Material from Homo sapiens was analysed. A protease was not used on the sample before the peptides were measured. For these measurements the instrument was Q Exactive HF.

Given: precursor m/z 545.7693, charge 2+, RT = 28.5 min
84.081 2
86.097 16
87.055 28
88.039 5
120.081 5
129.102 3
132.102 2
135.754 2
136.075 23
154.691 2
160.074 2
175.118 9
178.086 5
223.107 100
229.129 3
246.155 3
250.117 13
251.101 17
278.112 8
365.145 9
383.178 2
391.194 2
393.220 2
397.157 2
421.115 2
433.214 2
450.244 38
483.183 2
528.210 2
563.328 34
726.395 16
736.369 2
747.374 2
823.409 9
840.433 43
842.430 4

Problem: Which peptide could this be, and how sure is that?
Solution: SYNYLGFAR (99%)

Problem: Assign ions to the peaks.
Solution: imm. L/I at 86.097, imm. N at 87.055, imm. F at 120.081, imm. Y at 136.075, y1 at 175.118, a2 at 223.107, y2-NH3 at 229.129, y2 at 246.155, int. YN-CO at 250.117, b2 at 251.101, int. YN at 278.112, b3 at 365.145, int. NYL at 391.194, y3 at 393.220, y4-NH3 at 433.214, y4 at 450.244, b4 at 528.210, y5 at 563.328, y6 at 726.395, y7-NH3 at 823.409, y7 at 840.433

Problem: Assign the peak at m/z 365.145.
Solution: The peak at m/z 365.145 belongs to b3, i.e. the first 3 residues (SYN), charge 1+.